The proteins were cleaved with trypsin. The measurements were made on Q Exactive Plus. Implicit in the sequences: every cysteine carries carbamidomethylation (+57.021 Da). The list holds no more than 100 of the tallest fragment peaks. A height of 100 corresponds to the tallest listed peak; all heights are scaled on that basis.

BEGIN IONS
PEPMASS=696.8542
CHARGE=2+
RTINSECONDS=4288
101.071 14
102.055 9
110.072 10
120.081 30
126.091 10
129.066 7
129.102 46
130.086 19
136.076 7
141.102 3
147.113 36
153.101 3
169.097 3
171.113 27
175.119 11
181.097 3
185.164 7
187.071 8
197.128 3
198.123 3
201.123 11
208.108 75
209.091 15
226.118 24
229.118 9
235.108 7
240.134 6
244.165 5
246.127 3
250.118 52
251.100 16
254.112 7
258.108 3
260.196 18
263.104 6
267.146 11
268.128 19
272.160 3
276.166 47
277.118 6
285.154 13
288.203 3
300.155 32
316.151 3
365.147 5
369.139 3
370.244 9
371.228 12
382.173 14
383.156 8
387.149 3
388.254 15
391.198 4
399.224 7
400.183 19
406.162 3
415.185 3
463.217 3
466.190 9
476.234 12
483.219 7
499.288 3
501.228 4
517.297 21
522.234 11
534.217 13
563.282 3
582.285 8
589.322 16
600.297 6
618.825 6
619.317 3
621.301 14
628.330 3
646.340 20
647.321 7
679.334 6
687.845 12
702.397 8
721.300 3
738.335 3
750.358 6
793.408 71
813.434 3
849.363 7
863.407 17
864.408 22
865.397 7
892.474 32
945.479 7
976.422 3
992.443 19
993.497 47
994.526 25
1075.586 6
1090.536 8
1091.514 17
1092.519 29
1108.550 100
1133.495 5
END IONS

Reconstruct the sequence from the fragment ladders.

In neutral form, the 2+ precursor at m/z 696.8542 has a mass of 1391.694 Da.

Take water plus a proton (19.018) as the start and read the y series from the C-terminus:
y1 147.113: +128.095 = K
y2 260.196: +113.083 = L/I
y3 388.254: +128.058 = Q
y4 517.297: +129.043 = E
y5 646.340: +129.043 = E
y6 793.408: +147.068 = F
y7 892.474: +99.066 = V
y9 1108.550: +216.076 = possibly D + T, or E + S (order not shown)
Last y ion to whole peptide (MH+): 284.15 = possibly Q + R (order not shown)

The b-ion series, read from the N-terminus, with a start of 1.007 (one proton):
b2 285.154: +284.147 = possibly F + H, or Q + R (order not shown)
b3 400.183: +115.029 = D
b4 501.228: +101.045 = T
b5 600.297: +99.069 = V

Sequence with mass gaps: <284.147>DTVFEEQLK. L = Leu or Ile.

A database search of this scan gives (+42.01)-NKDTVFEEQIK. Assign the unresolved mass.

(+42.01)-NK weighs 284.148, for the gap of 284.147.
Whole peptide: calculated 1391.693 Da, measured 1391.694.

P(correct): 0.90
Fragment annotation: y1 at 147.113 | y2 at 260.196 | y3 at 388.254 | y4 at 517.297 | y5 at 646.340 | y6 at 793.408 | y7 at 892.474 | y9 at 1108.550 | y10++ at 618.825 | b2 at 285.154 | b3 at 400.183 | b4 at 501.228 | b5 at 600.297 | y1-H2O at 129.102 | y1-NH3 at 130.086 | y3-H2O at 370.244 | y3-NH3 at 371.228 | y4-H2O at 499.288 | y5-H2O at 628.330 | y9-H2O at 1090.536 | y9-NH3 at 1091.514 | b2-H2O at 267.146 | b2-NH3 at 268.128 | b3-H2O at 382.173 | b3-NH3 at 383.156 | b4-H2O at 483.219 | b5-H2O at 582.285 | a1 at 129.066 | prec-H2O++ at 687.845 | int. DTV at 316.151 | int. EEQ-H2O at 369.139 | int. EEQ at 387.149 | int. FEE at 406.162 | int. DTVF at 463.217 | int. FEEQ at 534.217 | imm(Q) at 101.071 | imm(E) at 102.055 | imm(F) at 120.081